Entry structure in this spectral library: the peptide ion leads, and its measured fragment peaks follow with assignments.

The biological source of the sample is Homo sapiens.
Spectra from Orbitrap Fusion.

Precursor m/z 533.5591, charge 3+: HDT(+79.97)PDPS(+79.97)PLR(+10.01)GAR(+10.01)
120.081 20
126.066 31
129.102 108
136.062 288
136.075 24
137.058 14
137.116 20
147.113 27
152.057 154
167.082 14
173.498 21
175.086 15
175.119 18
181.109 17
185.128 31 y1
192.077 39
213.088 16 int PD
216.088 135
235.085 16 b2-H2O
253.094 214 b2
260.198 23
290.055 14
292.104 21
296.117 23
312.050 43
312.661 17
313.188 17 y3
318.121 103
336.131 112 b3-H3PO4
336.208 14
345.221 135 y6 2+
350.161 35
376.223 14
379.731 16 y7-H3PO4 2+
393.230 28
393.729 268
413.254 40
419.250 27
427.255 16
427.758 103
428.258 999 y8-H3PO4 2+
434.108 74 b3
437.263 56
462.232 14
468.243 38 y8-H2O 2+
474.244 26
477.250 32 y8 2+
484.723 143
494.897 16
500.246 33
500.577 39
500.905 60 p-H3PO4 3+
506.271 16
548.211 83 b5-H3PO4
566.224 29
575.817 51
584.820 18
591.286 40
620.337 22
633.330 46
646.189 147 b5
768.432 31
786.451 67
1083.504 15
P(correct): 99%

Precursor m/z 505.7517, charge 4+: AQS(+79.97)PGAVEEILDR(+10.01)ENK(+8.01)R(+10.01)
120.080 58
159.111 125
173.126 39
183.075 47 b2-NH3
185.125 281 y1
200.100 52 b2
201.121 67 int VE-CO
224.100 84
228.131 53 int GAV
229.117 41 int VE
259.090 54 int EE
295.137 65
297.153 40
321.154 38
349.146 70
365.714 254 y5 2+
366.172 45 b4-H3PO4
367.100 56 b3
378.177 44
393.113 39 int QS(+79.97)P
406.169 50
414.215 54 y6-H2O 2+
418.988 126
423.190 41 b5-H3PO4
423.228 86 y6 2+
437.899 102
456.763 50
470.760 80 y7-H2O 2+
477.204 79
479.265 77
479.767 419 y7 2+
494.165 35
494.229 385 b6-H3PO4
508.238 45
521.168 80 b5
527.301 68 y8-H2O 2+
535.808 82
536.309 505 y8 2+
551.962 43 y14 3+
564.208 43 a6
564.296 37
574.967 84
582.818 57
591.821 185 y9-H2O 2+
592.202 101 b6
593.296 169 b7-H3PO4
600.328 109
600.828 769 y9 2+
608.294 81
647.335 148
653.821 106
655.837 61
656.341 358 y10-H2O 2+
664.337 46
664.846 213
665.348 999 y10 2+
670.343 55
714.880 138 y11 2+
750.399 114 y12 2+
778.914 48 y13 2+
940.502 36
1016.514 42
1127.562 39
1145.558 78
P(correct): 99%

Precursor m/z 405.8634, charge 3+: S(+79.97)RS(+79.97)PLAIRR
173.496 26
175.118 235 y1
182.607 100
183.149 34
191.613 71
194.103 21
209.102 21
222.654 34 y3 2+
226.129 47 b2-H3PO4
231.596 21
239.150 22
244.139 23
249.661 22 y4-NH3 2+
258.174 96 y4 2+
288.137 20
295.150 129
311.865 22
313.161 32
314.193 41 y2-NH3
314.715 28 y5 2+
317.538 101
320.864 53
323.541 68
325.540 21
325.864 25
326.869 102
328.865 29
329.194 28
331.204 32
331.541 35
334.540 43
334.871 65
335.201 33
340.545 709
346.548 999
350.196 26 y8 3+
353.524 45
354.728 20 y6-NH3 2+
357.195 94
361.856 20
363.242 450 y6 2+
365.132 21
367.200 77
373.204 601 p-H3PO4 3+
379.207 25
389.240 24
392.202 50
393.127 110 b3-H3PO4
397.753 108 y7-H3PO4 2+
411.750 36
427.276 92 y3-NH3
432.262 69
441.268 24
444.304 27 y3
481.247 24
498.313 184 y4-NH3
515.340 60 y4
523.297 26
575.270 35
576.327 24
594.337 20
603.260 46 b5-H3PO4
611.399 41 y5-NH3
628.424 20 y5
P(correct): 99%

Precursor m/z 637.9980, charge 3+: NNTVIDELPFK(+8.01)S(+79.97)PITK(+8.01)
127.650 79
136.060 511
136.072 176
137.103 101
137.115 247 y1-H2O
152.055 424
155.125 150 y1
156.826 81
167.043 115
173.126 287 int TV-CO
173.491 446
174.908 96
184.069 406
185.163 165 int VI-CO
195.037 278
201.097 92 a2
201.122 186 int TV
212.064 508 b2-NH3
213.157 110 int VI
216.085 255
229.090 611 b2
229.116 241 int ID
245.073 266 int DE
245.127 109 int PF
256.171 575 y2
312.125 294 b3-H2O
313.112 119 b3-NH3
325.145 98
330.137 187 b3
340.148 96 int IDE-H2O
358.155 662 int IDE
366.175 113
381.234 213 int PFK(+8.01)
411.192 135 b4-H2O
457.224 145 int VIDE
458.283 152 y8-H3PO4 2+
466.305 797 y4
495.379 102
507.266 572 y8 2+
514.823 123 y9-H3PO4 2+
535.327 440 y5-H3PO4
540.260 99
562.564 98
563.812 134 y9 2+
611.240 133
613.871 115
633.314 133
685.842 239 y11 2+
693.393 396 y12-H3PO4 2+
742.380 588 y12 2+
742.900 352
743.419 237
792.425 107
793.959 113
842.433 176 y14 2+
843.448 110
882.409 128 b8-NH3
915.546 999 y8-H3PO4
995.507 129 y8-H2O
1013.521 799 y8
1186.309 125
1272.696 132 y11-H3PO4
1899.148 119
1920.422 111
P(correct): 99%

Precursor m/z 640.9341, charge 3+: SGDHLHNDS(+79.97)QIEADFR
120.080 72 imm. F
129.102 33
136.061 655
136.074 52
137.116 42
145.061 40 b2
152.057 301
161.059 43
175.119 136 y1
192.076 74
216.088 332
232.084 37
237.123 89
251.149 37 int HL
299.099 51
305.160 55 y2-NH3
313.115 33
322.187 999 y2
324.149 40 b6 2+
331.221 32
369.154 43 a4
381.172 70 b7 2+
397.147 61 b4
437.215 67 y3
438.685 176 b8 2+
464.189 45
464.684 44
473.196 241 b9-H3PO4 2+
480.218 32 int LHND
481.708 258
490.737 37
508.253 226 y4
510.234 106 b5
514.712 41 y8-NH3 2+
523.228 139 y8 2+
528.219 51
528.713 96
537.225 475 b10-H3PO4 2+
559.765 40
568.768 220
571.254 41
579.769 55
591.770 111
593.765 42 b11-H3PO4 2+
602.597 49
608.282 62 p-H3PO4 3+
608.948 38
619.291 128 y5-H2O
637.296 524 y5
647.291 126 b6
750.380 253 y6
751.374 66 y6 M+1
760.359 35
761.341 49 b7
861.412 49 y7-NH3
876.366 51 b8
877.385 35
878.449 47
930.426 44
945.382 106 b9-H3PO4
947.458 69 y8-H3PO4
1062.480 50 y9-H3PO4
1073.439 100 b10-H3PO4
1176.529 34 y10-H3PO4
P(correct): 99%

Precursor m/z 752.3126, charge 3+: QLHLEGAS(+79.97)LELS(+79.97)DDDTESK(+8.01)
120.079 91
131.170 50
132.985 63
134.500 57
136.060 499
136.073 164
137.102 86
137.115 180 y1-H2O
152.055 325
160.751 63
173.472 795
192.075 110
192.646 74
197.127 87
214.154 92 a2
216.085 436
226.152 112
242.155 480
251.245 75
306.166 79
331.681 126
353.190 119 y3-H2O
362.177 115 b3-NH3
371.198 82 y3
379.203 113 b3
406.827 92
434.735 137
443.245 349
443.738 999
452.250 729
466.249 201 b9-H3PO4 2+
472.242 243 y4
500.216 242 y9-H3PO4 2+
531.270 95
587.272 163 y5
604.298 229 b5-NH3
621.331 124 b5
686.843 92
702.296 235 y6
749.377 156 b7
801.385 147
811.358 108
817.321 209 y7
818.401 162 b8-H3PO4
819.413 169 b8-H3PO4 M+1
833.628 96
886.340 595 y8-H3PO4
914.332 334
931.485 199 b9-H3PO4
966.297 128 y8-H2O
984.320 234 y8
999.417 929 y9-H3PO4
1042.502 96
1043.511 215
1044.489 180
1045.528 107
1060.512 287
1061.528 123
1110.448 281
1128.458 175 y10-H3PO4
1310.162 104
P(correct): 99%